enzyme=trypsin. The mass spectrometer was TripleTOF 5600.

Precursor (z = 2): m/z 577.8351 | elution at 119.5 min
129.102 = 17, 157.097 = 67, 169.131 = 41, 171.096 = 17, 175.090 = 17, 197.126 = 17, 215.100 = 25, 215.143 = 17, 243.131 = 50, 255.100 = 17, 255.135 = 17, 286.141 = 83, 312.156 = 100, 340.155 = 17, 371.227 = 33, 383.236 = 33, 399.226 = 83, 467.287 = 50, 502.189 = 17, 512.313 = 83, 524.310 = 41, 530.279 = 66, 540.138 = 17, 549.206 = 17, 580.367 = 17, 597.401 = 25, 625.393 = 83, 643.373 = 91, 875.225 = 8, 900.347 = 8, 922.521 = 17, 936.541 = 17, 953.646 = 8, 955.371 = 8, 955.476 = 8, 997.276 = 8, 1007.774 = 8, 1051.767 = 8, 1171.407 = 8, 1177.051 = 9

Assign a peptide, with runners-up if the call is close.
GVELILPVDVT
Chance of being right: 0.99
Other possibilities: nothing close

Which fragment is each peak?
a2 129.102; b2 157.097; b3 286.141; internal PVD 312.156; a4 371.227; b4 399.226; b5 512.313; y5 530.279; a6 597.401; b6 625.393; y6 643.373; b9 936.541

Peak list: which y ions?
y5 and y6.

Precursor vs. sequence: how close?
Referenced to the computed m/z of 577.8370, the error is -3.3 ppm.

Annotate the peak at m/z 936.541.
Ion: b9. m/z: 936.541. Corresponds to the first 9 residues (GVELILPVD), charge 1+.

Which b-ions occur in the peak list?
b2, b3, b4, b5, b6 and b9.